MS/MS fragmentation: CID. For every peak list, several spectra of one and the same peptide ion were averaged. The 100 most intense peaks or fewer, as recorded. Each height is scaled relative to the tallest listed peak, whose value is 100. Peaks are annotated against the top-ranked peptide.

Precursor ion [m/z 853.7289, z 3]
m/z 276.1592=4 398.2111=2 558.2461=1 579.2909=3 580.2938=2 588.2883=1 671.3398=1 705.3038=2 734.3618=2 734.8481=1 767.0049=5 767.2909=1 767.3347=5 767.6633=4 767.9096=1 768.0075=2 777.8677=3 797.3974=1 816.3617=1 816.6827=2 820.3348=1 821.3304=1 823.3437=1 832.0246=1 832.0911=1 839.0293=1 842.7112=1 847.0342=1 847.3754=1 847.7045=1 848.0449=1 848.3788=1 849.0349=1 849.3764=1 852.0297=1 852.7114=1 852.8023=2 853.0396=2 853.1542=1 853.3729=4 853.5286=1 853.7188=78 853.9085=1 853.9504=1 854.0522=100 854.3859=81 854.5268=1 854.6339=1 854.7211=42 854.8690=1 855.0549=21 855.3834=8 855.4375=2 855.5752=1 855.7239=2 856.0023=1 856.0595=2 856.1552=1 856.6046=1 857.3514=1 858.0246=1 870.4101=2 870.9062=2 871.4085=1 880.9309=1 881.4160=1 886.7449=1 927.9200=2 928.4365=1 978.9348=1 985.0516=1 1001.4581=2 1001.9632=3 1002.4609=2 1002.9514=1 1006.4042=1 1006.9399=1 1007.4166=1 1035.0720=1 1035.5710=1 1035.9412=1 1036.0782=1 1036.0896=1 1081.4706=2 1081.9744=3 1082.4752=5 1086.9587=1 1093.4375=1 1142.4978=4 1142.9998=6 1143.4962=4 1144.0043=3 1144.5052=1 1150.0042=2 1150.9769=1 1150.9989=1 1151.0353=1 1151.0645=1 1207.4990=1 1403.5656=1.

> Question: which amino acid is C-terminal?
That is arginine (R).

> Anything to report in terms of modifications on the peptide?
Yes, the peptide carries carbamidomethylation on C4.

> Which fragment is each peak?
854.0522 = prec^3+i, 854.3859 = prec^3+2i, 853.7188 = prec^3, 854.7211 = prec^3+3i, 1142.9998 = b19^2+i, 767.3347 = y19^3+i, 1082.4752 = y18^2+2i, 767.0049 = y19^3, 767.6633 = y19^3+2i, 1142.4978 = b19^2, 1143.4962 = b19^2+2i, 276.1592 = y2, 1001.9632 = y17^2+i, 1081.9744 = y18^2+i, 1144.0043 = b19^2+3i, 579.2909 = y10^2, 1081.4706 = y18^2, 768.0075 = y19^3+3i, 1002.4609 = y17^2+2i, 870.9062 = y15^2+i, 870.4101 = y15^2, 398.2111 = b3, 927.9200 = y16^2, 1150.0042 = y19^2, 705.3038 = b5, 1001.4581 = y17^2, 1093.4375 = b8, 1006.4042 = b7, 820.3348 = b6, 1007.4166 = b7+i, 928.4365 = y16^2+i, 821.3304 = b6+i, 558.2461 = b4, 1002.9514 = y17^2+3i, 871.4085 = y15^2+2i

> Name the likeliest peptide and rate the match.
LFHC[Carbamidomethyl]FDWSPPDGLRPEDVDTR
Reliability: very high